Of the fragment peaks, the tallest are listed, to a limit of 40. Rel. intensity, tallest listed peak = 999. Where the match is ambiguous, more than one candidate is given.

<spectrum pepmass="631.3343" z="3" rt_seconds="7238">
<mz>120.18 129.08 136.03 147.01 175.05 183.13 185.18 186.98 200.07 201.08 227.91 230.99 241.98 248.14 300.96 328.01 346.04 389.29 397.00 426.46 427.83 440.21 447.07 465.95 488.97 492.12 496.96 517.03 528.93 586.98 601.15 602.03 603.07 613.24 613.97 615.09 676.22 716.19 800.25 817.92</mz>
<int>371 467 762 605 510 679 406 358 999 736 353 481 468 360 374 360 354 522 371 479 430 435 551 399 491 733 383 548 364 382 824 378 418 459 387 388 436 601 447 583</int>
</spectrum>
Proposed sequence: LHGQLGHGDKASYRQPK
P(correct): 45%
Alternative assignments: NIQEYLSILTDPDGKGK isolated at M+1 15%
Neutral mass: 1890.981 Da
Explained peaks (top candidate): 136.03 = immonium Y, 147.01 = y1+, 129.08 = y1-H2O+

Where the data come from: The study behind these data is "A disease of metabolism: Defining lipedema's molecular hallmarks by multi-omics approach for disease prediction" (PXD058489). The material is from Homo sapiens. Experimental condition: run type: fraction series; material: subcutaneous adipose tissue; fraction: gel slice 1. The sample was digested using trypsin. MS used: Orbitrap Fusion Lumos. Expect fragment mass errors of up to 0.5 m/z.